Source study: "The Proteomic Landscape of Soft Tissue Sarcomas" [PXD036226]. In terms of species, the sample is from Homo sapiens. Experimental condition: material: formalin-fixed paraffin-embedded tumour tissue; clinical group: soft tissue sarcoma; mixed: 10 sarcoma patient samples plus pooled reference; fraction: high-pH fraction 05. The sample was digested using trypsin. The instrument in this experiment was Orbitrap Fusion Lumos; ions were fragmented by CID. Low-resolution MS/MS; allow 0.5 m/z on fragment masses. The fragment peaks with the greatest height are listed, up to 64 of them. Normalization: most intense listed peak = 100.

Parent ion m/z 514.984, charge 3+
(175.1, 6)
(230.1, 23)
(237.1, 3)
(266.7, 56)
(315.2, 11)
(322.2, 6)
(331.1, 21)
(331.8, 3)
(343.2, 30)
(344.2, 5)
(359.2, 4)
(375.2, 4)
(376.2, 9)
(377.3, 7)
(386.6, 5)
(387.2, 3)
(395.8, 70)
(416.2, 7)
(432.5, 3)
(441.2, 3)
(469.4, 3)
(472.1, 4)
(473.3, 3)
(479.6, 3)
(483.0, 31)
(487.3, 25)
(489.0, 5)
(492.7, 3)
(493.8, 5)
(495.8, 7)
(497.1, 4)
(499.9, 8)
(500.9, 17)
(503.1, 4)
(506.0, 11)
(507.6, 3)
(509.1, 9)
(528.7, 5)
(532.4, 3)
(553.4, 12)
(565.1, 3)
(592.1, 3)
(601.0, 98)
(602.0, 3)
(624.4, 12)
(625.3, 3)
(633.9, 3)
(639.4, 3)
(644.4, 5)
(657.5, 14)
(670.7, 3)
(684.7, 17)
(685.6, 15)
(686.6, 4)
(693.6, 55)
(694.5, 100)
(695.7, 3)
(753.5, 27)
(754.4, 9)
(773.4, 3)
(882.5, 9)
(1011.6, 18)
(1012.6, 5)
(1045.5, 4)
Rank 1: (tmt)-LPLAEEEK(tmt)R
Probability: 0.99
Other candidates: none found
PTMs: a TMT 6/10/11-plex tag on the N-terminus and a TMT 6/10/11-plex tag on K8 | Formula: C63[13C]8H121N15[15N]2O20 | Calculated monoisotopic mass: 1541.9183 Da | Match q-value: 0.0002 | Species: Homo sapiens
Peak labels:
175.1 → y(1)+
266.7 → y(2)++
315.2 → a(1)+
331.1 → y(6)+++ or y(3)++
343.2 → b(1)+
395.8 → y(4)++
495.8 → y(6)++
506.0 → b(7)++
509.1 → prec-H2O+++
532.4 → y(2)+
553.4 → b(3)+
601.0 → y(8)++
624.4 → b(4)+
625.3 → b(4)+ 13C
644.4 → y(3)-NH3+
684.7 → b(8)++
753.5 → b(5)+
754.4 → b(5)+ 13C
882.5 → b(6)+
1011.6 → b(7)+
1012.6 → b(7)+ 13C